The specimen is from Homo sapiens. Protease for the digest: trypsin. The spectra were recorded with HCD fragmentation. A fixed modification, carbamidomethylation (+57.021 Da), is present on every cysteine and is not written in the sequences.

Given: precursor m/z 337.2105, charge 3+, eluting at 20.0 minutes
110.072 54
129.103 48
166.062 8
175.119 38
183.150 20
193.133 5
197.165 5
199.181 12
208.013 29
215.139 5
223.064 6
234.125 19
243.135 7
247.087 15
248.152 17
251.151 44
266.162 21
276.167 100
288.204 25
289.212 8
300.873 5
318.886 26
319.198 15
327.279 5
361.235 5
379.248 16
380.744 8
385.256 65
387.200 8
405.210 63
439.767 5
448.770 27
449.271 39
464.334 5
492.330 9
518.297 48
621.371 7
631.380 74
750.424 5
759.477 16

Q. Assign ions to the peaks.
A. y(1) +R at 175.119; y(2) +T at 276.167; y(3) +E at 405.210; y(4) +L at 518.297; y(5) +I at 631.380; y(6) +K at 759.477; y(7)^2 +H at 448.770; b(2) +LH at 251.151; b(3) +K at 379.248; b(4) +I at 492.330; y(3)-H2O at 387.200; y(7)-H2O^2 at 439.767; b(3)-H2O at 361.235; a(4) at 464.334; internal-LE-CO at 215.139; internal-LE at 243.135; internal-HK at 266.162; imm(H) at 110.072

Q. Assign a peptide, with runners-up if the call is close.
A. LHKILETR, probability 99%

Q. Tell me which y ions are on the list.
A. y1, y2, y3, y4, y5, y6 and y7.

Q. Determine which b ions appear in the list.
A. b2, b3 and b4.